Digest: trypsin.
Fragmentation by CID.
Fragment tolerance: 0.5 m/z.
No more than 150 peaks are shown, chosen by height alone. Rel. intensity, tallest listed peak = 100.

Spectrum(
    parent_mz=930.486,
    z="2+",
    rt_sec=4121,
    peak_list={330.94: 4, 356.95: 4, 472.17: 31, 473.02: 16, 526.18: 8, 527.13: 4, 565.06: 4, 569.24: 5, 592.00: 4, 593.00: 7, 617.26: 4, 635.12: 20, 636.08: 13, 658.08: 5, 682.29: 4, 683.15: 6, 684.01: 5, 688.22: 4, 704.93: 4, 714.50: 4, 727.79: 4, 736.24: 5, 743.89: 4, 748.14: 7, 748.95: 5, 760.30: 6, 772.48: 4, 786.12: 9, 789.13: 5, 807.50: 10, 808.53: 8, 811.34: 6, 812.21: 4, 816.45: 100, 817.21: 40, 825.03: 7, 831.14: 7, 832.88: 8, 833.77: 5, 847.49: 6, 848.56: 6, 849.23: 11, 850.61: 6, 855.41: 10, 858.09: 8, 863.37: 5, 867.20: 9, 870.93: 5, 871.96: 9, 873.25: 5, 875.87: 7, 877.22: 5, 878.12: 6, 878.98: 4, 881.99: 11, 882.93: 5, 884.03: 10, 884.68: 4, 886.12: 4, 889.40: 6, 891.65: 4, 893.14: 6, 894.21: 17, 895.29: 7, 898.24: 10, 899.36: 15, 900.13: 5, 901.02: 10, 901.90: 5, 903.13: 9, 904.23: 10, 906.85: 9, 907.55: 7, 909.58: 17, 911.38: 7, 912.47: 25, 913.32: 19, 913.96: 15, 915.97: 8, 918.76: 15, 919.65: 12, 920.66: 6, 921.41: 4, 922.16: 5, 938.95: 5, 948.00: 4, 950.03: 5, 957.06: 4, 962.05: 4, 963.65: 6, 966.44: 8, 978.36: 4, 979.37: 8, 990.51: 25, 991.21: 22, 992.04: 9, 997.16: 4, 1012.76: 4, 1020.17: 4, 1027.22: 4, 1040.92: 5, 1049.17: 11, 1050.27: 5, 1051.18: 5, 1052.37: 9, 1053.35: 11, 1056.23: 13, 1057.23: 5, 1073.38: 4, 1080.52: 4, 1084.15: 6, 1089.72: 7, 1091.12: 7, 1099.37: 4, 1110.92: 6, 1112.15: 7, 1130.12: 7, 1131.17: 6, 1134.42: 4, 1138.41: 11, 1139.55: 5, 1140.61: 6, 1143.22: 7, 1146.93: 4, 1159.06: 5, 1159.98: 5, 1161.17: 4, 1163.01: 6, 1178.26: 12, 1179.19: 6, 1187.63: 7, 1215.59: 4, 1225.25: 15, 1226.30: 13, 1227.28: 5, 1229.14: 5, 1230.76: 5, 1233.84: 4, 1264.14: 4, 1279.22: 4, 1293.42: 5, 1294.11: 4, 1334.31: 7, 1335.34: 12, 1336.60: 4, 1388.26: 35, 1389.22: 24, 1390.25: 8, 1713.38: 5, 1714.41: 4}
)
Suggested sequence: IDPSLGVEATELYPDIK, high, 98%
Mods: none; Elemental formula: C84H134N18O29; Calculated monoisotopic mass: 1858.9564 Da; Bonds covered: 9 of 16; Precursor neutral mass: 1858.957 Da
Peak labels:
y3-H2O 356.95
y4 472.17
b6-H2O 565.06
y5 635.12
y6 748.14
y15²⁺ 816.45
y7 877.22
b9 881.99
b9+i 882.93
y9 1049.17
y9+i 1050.27
b11 1112.15
y10 1178.26
y10+i 1179.19
b12 1225.25
b12+i 1226.30
y12 1334.31
b13 1388.26
b13+i 1389.22